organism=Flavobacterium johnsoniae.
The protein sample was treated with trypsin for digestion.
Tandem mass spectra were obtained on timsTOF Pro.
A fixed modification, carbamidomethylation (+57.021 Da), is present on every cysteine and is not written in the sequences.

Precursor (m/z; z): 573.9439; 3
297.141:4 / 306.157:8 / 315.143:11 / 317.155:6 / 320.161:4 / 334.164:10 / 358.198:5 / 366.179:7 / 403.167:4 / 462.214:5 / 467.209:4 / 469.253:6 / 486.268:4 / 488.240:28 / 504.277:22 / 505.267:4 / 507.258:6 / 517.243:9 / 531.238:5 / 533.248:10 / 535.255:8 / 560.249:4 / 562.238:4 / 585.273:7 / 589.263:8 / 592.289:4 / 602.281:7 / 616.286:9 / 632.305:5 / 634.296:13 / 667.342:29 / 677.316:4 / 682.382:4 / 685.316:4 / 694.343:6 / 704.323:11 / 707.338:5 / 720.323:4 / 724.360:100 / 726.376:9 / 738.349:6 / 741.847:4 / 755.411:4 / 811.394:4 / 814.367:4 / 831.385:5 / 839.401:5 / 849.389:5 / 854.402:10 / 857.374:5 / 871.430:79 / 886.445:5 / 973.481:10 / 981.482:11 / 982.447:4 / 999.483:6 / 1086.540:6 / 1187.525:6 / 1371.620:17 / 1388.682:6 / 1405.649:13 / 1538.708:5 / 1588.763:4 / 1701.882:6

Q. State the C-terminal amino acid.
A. Lysine (K)

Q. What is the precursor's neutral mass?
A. 1718.810 Da; that is (m/z − 1.00728) times 3.

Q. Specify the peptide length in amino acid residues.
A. 15 residues in total.

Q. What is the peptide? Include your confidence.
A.
  GAWFATSQFGYQQTK 0.99

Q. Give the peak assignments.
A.
ion	m/z
y6	724.36
y7	871.43
y5	667.34
y4	504.28
b6	634.30
y12	1405.65
y8-H2O	981.48
b3	315.14
b5	533.25
y7-NH3	854.40
b6-H2O	616.29
y9-NH3++	535.26
y10-H2O++	585.27
y8	999.48
y12-H2O++	694.34
b4	462.21
y6-NH3	707.34
b8-H2O	831.39
b8	849.39
internal FAT	320.16
y4-H2O	486.27
y8-NH3	982.45